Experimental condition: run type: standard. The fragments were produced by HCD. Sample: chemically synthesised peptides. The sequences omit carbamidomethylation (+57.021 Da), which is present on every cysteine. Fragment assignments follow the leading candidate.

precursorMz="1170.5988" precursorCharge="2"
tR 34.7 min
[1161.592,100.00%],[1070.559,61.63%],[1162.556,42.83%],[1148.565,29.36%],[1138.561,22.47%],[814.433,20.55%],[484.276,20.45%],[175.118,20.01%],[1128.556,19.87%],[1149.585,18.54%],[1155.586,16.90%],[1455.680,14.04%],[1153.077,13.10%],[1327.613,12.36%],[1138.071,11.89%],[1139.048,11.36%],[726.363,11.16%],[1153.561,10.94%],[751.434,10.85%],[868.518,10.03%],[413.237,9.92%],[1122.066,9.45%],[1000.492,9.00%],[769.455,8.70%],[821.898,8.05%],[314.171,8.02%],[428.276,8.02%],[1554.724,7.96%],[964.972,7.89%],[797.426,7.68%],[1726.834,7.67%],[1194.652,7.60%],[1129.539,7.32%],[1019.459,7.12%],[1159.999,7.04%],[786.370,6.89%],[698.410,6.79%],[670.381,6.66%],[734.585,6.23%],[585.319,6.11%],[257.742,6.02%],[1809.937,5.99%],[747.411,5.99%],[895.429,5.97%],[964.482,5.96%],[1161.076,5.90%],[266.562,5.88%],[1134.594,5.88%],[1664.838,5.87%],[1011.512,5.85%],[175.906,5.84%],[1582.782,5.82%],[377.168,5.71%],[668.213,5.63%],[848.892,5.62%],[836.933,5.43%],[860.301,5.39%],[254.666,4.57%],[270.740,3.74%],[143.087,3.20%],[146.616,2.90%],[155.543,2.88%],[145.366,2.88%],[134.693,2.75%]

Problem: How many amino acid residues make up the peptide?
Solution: Length: 24 residues.

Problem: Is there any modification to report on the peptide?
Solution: Nope.

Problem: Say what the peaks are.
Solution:
m/z 175.118: y1
m/z 314.171: b3
m/z 413.237: b4
m/z 428.276: y3
m/z 484.276: b5
m/z 698.410: b7
m/z 726.363: y8-NH3
m/z 751.434: b8-H2O
m/z 769.455: b8
m/z 786.370: y16++
m/z 814.433: y9
m/z 821.898: y17++
m/z 868.518: b9
m/z 964.482: y20++
m/z 1000.492: y11
m/z 1070.559: y22++
m/z 1128.556: y12
m/z 1161.592: precursor-H2O++
m/z 1194.652: b12-H2O
m/z 1327.613: y14-NH3
m/z 1455.680: y15-NH3
m/z 1554.724: y16-NH3
m/z 1726.834: y18-NH3

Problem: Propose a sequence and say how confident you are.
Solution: AELVALTAVQSEQGEAGGGGSPRR, probability 99%

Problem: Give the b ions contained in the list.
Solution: b3, b4, b5, b7, b8 and b9.

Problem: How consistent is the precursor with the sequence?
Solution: Theoretical m/z = 1170.5988, thus error = 0.0 ppm.

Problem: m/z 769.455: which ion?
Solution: The peak at m/z 769.455 is the ion b8, which here means the first 8 residues (AELVALTA), charge 1+.

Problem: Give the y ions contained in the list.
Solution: y1, y3, y9, y11, y12, y16, y17, y20 and y22.